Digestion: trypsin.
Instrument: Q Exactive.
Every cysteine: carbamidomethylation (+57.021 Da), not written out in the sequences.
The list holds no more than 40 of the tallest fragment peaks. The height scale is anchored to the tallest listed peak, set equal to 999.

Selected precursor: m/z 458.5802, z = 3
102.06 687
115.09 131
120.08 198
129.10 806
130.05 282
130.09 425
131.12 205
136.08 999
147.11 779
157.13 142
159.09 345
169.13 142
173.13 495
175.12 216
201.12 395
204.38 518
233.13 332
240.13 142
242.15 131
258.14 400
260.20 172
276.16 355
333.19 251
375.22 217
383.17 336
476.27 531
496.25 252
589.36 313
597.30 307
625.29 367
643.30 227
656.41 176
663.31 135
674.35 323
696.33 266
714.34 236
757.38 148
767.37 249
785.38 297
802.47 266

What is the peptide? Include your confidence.
EDRLEAALTVEK - firm

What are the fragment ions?
102.06 a1, 129.10 y1-18, 130.09 y1-17, 147.11 y1, 173.13 internal TV-28, 201.12 internal TV, 258.14 y2-18, 276.16 y2, 375.22 y3, 383.17 b3-18, 476.27 y4, 496.25 b4-18, 589.36 y5, 625.29 b5-18, 643.30 b5, 696.33 b6-18, 714.34 b6, 757.38 a7, 767.37 b7-18, 785.38 b7

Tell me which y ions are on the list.
y1, y2, y3, y4 and y5.

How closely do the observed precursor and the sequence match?
The m/z should be 458.5805 in theory, so the error is -0.8 ppm.